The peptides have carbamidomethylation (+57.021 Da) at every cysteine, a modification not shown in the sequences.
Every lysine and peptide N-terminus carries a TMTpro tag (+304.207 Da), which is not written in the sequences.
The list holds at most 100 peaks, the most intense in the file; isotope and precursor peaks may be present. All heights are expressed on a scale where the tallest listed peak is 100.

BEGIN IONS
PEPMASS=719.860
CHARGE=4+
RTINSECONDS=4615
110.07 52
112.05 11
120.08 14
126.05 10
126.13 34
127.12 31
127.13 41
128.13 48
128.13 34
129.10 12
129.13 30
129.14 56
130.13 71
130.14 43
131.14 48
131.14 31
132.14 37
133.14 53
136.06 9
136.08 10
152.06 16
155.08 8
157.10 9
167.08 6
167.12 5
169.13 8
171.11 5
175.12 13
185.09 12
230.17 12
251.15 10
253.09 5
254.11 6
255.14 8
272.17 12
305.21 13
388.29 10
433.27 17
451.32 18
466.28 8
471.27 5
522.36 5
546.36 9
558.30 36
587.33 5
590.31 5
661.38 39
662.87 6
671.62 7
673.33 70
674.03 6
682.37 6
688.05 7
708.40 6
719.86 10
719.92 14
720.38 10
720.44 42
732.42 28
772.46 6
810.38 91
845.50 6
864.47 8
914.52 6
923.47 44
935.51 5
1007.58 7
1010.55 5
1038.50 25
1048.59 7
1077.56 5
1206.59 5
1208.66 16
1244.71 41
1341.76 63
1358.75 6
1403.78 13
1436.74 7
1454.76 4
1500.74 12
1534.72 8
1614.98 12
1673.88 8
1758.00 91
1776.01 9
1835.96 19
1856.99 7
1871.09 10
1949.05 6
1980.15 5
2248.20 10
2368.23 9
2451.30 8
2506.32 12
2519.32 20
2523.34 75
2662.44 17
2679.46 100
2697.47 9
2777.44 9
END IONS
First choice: QLDAIS[Phospho]QKS[Phospho]VDIHDSAQPR - 99%
Modified residues: phosphorylation on S6 and phosphorylation on S9
Elemental formula: C104[13C]14H198N30[15N]4O44P2
Calculated mass: 2875.4127 Da
Explained intensity: 52%
Cleavages seen: 13 of 18
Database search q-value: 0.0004
Residues whose order the peaks leave open: S6-V10, A16-Q17
Assignments: 810.38: y7; 130.13: tag reporter; 673.33: y6; 129.14: tag reporter; 133.14: tag reporter; 110.07: imm H; 131.14: tag reporter; 128.13: tag reporter; 923.47: y8; 130.14: tag reporter; 127.13: tag reporter; 661.38: b3; 132.14: tag reporter; 558.30: y5; 126.13: tag reporter; 128.13: tag reporter; 131.14: tag reporter; 127.12: tag reporter; 129.13: tag reporter; 732.42: b4; 1038.50: y9; 433.27: b1; 175.12: y1; 305.21: intact tag; 272.17: y2; 719.86: p++++; 546.36: b2; 255.14: y2-NH3; 845.50: b5; 914.52: b6-H3PO4; 471.27: y4; 1206.59: y11-H3PO4

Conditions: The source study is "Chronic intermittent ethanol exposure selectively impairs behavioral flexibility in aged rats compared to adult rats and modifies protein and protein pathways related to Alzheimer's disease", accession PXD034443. Species sampled: Rattus norvegicus. Recorded for this sample: material: hippocampus; time: young adult (8 weeks old at start); extract: phosphopeptide enrichment; tmt mix: ethanol gavage and water gavage rats; fraction: 10. The sample was digested using trypsin. Data were collected on Q Exactive HF.